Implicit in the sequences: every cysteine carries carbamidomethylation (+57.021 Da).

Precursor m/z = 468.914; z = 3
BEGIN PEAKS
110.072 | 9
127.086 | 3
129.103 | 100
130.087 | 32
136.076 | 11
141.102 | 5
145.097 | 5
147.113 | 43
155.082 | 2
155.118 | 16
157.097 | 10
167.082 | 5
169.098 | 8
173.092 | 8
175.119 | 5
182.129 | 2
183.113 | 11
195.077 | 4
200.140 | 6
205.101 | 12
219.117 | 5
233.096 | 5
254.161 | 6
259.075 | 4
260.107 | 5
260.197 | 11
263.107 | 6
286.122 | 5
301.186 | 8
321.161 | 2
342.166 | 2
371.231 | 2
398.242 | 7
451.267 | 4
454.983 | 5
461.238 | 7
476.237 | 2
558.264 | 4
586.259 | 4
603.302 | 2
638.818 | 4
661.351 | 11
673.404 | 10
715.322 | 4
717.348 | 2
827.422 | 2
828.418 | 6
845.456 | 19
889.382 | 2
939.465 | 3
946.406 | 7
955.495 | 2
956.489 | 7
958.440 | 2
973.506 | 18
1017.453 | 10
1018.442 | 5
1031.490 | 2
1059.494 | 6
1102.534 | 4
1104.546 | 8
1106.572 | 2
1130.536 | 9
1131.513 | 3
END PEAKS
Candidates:
- KATMQGDREQLK, probability 99%
Matched intensity: 54% | Taxon: Homo sapiens | Observed mass: 1403.720 Da | Order not fixed by the main ion series: G6-D7, R8-Q10
Assignments: y1 at 147.11 | y2 at 260.20 | y5 at 673.40 | y7 at 845.46 | y8 at 973.51 | y9 at 1104.55 | y10(2+) at 603.30 | y11(2+) at 638.82 | b2 at 200.14 | b3 at 301.19 | y1-H2O at 129.10 | y1-NH3 at 130.09 | y3-NH3 at 371.23 | y7-NH3 at 828.42 | y8-H2O at 955.50 | y8-NH3 at 956.49 | b2-H2O at 182.13 | b2-NH3 at 183.11

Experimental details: This one is from Homo sapiens. Sample conditions: strain: HEK293T; material: cells; method: Q Exactive, data-dependent MS/MS. The digestion used trypsin. Peptides were fragmented with HCD.